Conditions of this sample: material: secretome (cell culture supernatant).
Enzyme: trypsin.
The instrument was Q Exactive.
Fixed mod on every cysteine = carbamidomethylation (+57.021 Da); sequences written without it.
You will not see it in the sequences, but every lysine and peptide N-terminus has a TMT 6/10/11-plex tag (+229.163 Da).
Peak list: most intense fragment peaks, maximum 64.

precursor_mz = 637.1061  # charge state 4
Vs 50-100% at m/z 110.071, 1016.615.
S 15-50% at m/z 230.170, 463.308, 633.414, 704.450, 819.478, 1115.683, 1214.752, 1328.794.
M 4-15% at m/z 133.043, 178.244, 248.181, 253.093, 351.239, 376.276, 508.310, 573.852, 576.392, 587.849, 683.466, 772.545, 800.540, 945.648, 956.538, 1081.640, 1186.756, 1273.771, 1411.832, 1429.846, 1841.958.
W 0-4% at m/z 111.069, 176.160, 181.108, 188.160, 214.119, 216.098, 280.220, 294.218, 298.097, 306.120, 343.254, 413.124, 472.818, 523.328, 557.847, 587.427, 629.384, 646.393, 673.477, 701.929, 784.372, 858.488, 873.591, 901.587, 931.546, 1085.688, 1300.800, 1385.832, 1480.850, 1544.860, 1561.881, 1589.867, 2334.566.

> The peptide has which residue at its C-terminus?
K, lysine.

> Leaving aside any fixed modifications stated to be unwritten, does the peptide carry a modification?
No modification to report.

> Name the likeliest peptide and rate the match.
KNVTDVVNTCHDAGISK, confident

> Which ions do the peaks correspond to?
110.07 is immonium H | 133.04 is immonium C(cam) | 214.12 is int NV | 216.10 is int NT | 230.17 is whole tag | 253.09 is int HD | 294.22 is b_1++ | 298.10 is int CH | 351.24 is b_2++ | 376.28 is y_1 | 413.12 is int CHD | 463.31 is y_2 | 576.39 is y_3 | 587.43 is b_1 | 633.41 is y_4 | 673.48 is a_2 | 683.47 is b_2-H2O | 704.45 is y_5 | 772.55 is a_3 | 800.54 is b_3 | 819.48 is y_6 | 873.59 is a_4 | 901.59 is b_4 | 956.54 is y_7 | 1016.62 is b_5 | 1115.68 is b_6 | 1186.76 is a_7 | 1214.75 is b_7 | 1300.80 is a_8 | 1328.79 is b_8 | 1411.83 is b_9-H2O | 1429.85 is b_9 | 1561.88 is a_10 | 1589.87 is b_10 | 1841.96 is b_12

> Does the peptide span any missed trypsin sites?
Missed sites: 1, after K1.

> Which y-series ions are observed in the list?
y1, y2, y3, y4, y5, y6 and y7.

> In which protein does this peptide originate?
RNA-splicing ligase RtcB homolog (RTCB, Q9Y3I0), residues 476 to 492.